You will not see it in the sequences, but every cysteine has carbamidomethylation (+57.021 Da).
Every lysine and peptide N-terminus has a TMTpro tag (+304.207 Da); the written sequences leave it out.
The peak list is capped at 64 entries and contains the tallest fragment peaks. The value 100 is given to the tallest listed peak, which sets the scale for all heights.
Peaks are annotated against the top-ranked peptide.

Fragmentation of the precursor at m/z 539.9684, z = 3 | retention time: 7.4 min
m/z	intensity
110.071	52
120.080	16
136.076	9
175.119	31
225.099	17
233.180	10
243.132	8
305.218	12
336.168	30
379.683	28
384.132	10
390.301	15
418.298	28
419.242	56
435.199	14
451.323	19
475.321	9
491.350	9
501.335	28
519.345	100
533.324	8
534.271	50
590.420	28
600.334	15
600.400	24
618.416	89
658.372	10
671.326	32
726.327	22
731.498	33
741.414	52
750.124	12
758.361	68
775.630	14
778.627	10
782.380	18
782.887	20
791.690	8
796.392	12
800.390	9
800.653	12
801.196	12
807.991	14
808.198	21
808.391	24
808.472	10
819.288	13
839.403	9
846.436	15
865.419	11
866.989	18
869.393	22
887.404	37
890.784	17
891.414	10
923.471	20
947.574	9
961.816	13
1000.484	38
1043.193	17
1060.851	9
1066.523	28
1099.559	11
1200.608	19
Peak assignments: [(110.071, "imm(H)"), (175.119, "y1+"), (225.099, "int(SH)"), (243.132, "int(LE)"), (336.168, "y5++"), (379.683, "y6++"), (384.132, "int(HDM)"), (390.301, "a1+"), (418.298, "b1+"), (419.242, "y3+"), (435.199, "y7-H2O++"), (491.350, "a2+"), (501.335, "b2-H2O+"), (519.345, "b2+"), (534.271, "y4+"), (590.420, "a3+"), (600.334, "b8++"), (600.400, "b3-H2O+"), (618.416, "b3+"), (671.326, "y5+"), (731.498, "b4+"), (758.361, "y6+"), (869.393, "y7-H2O+"), (887.404, "y7+"), (947.574, "b6+"), (1000.484, "y8+"), (1099.559, "y9+"), (1200.608, "y10+")]
Best candidate: LTVLESHDMLR, probability 99%
Formula: C64[13C]7H121N17[15N]2O21S
Theoretical neutral mass: 1616.8881 Da
Mass error: -2.9 ppm
Matched intensity: 62%
Cleavages seen: 9 of 10
From protein: Ubiquitin-protein ligase E3B (UBE3B, Q7Z3V4)
Observed mass: 1616.883 Da

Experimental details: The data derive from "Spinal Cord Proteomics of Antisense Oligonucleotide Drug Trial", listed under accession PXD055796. Source species: Homo sapiens. Experimental condition: run type: fraction series; material: spinal cord tissue; extract: high-pH reversed-phase peptide fraction; fraction: 87. Protein cleavage by trypsin. Spectra were acquired by HCD fragmentation; the instrument was Orbitrap Astral.